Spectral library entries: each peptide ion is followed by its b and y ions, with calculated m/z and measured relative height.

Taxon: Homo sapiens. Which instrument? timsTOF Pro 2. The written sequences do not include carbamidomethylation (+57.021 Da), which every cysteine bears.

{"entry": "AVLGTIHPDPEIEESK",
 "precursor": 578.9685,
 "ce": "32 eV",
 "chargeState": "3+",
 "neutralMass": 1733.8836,
 "mz": [492.230,522.248,590.778,605.314,697.844,726.354,734.357,782.896,831.409,832.430,946.436,1043.489,1180.548],
 "int": [26,7,54,21,32,27,29,24,100,22,11,24,15],
 "annotation": ["y4","y9 2+","y10 2+","y5","y12 2+","y13 2+","y6","y14 2+","y7","y15 2+","y8","y9","y10"]}

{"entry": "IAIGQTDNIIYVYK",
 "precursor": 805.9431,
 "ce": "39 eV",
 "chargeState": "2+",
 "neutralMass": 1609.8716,
 "mz": [572.308,685.392,912.519,1256.652,1313.674],
 "int": [49,100,83,61,82],
 "annotation": ["y4","y5","y7","y10","y11"]}

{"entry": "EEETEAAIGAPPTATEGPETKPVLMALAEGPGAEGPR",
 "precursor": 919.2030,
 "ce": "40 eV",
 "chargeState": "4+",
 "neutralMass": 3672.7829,
 "mz": [329.193,342.177,370.688,458.236,527.270,529.273,586.294,618.225,683.347,689.262,740.369,760.300,782.911,869.411,873.384,930.405,940.448,1001.442,1053.532,1154.086],
 "int": [39,33,62,48,74,41,45,43,100,35,17,37,50,23,37,52,17,16,21,75],
 "annotation": ["y3","y7 2+","y8 2+","y4","y11 2+","y5","y6","b5","y7","b6","y8","b7","y16 2+","y9","b8","b9","y10","b10","y11","y23 2+"]}

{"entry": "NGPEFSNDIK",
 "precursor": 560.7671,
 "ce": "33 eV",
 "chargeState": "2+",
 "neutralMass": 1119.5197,
 "mz": [576.299,723.367,852.410,949.463,1006.484],
 "int": [58,64,100,12,88],
 "annotation": ["y5","y6","y7","y8","y9"]}

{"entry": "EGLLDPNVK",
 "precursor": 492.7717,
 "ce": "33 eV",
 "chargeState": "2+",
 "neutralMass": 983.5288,
 "mz": [300.155,360.224,457.277,572.304,685.388,798.472,855.493],
 "int": [39,39,100,26,41,27,33],
 "annotation": ["b3","y3","y4","y5","y6","y7","y8"]}

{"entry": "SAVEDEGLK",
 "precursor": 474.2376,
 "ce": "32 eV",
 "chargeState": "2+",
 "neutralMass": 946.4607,
 "mz": [258.145,260.197,317.218,387.187,446.261,502.214,561.288,688.278,690.330,789.399,860.436],
 "int": [35,20,34,13,40,14,39,5,100,79,5],
 "annotation": ["b3","y2","y3","b4","y4","b5","y5","b7","y6","y7","y8"]}